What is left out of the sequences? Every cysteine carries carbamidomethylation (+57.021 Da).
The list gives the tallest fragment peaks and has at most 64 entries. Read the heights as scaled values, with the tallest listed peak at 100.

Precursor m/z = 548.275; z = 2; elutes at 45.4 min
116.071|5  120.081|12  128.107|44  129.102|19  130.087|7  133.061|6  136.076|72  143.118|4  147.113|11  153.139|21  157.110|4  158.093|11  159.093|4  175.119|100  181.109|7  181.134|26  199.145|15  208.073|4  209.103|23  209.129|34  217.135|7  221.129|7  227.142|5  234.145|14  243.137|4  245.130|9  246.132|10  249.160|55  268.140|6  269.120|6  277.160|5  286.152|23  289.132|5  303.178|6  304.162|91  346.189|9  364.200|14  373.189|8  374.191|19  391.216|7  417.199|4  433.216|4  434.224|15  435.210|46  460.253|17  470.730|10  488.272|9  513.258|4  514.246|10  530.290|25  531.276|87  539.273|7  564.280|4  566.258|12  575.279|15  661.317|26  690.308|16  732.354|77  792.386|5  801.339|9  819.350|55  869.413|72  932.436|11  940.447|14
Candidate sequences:
1) (ac)-LAHAELDER (confidence 0.70)
Matched peaks: 175.119 = y1, 304.162 = y2, 732.354 = y6, 869.413 = y7, 435.210 = y7(2+), 128.107 = a1, 209.129 = b2-H2O, 661.317 = y5, 209.103 = internal AH, 286.152 = y2-H2O, 199.145 = a2, 364.200 = b3, 940.447 = y8, 158.093 = y1-NH3, 470.730 = y8(2+), 346.189 = b3-H2O, 539.273 = parent-H2O(2+), 181.109 = internal AH-CO, 227.142 = b2, 792.386 = b7, 243.137 = internal EL, 564.280 = b5, 157.110 = y1-H2O

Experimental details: Sample source (organism): Bombyx mori. Experimental condition: material: whole animal; time: pupa, day 3 post-pupation; stage: pupa. Enzyme: trypsin. Which instrument and fragmentation? Orbitrap Exploris 480 and HCD.